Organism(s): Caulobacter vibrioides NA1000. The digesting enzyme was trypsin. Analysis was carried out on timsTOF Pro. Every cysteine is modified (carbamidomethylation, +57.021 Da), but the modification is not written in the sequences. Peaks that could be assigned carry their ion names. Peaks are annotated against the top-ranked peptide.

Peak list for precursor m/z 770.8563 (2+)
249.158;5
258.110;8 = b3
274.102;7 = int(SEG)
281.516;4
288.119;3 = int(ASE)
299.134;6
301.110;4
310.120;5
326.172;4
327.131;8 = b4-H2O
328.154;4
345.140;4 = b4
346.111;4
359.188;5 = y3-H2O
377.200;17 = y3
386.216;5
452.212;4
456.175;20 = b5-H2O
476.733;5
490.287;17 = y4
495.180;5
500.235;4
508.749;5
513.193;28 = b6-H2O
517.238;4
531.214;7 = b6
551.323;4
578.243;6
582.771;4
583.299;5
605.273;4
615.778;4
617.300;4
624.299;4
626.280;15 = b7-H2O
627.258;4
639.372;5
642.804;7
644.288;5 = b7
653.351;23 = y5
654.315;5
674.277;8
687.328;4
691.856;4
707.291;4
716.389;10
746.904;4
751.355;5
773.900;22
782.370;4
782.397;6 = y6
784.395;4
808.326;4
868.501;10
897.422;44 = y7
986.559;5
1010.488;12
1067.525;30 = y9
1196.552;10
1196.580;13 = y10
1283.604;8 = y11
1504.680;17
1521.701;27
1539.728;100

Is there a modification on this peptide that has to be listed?
No, none to report.

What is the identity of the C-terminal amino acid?
K (lysine).

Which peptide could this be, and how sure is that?
EGASEGLDEYLETK
Conf.: 0.99

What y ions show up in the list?
y3, y4, y5, y6, y7, y9, y10 and y11.

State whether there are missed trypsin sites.
There are none.

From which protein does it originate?
Succinic semialdehyde dehydrogenase (CCNA_03242, A0A0H3CEE2), residues 463 to 476.

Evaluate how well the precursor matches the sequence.
Theory gives m/z 770.8543; the error is then +2.6 ppm.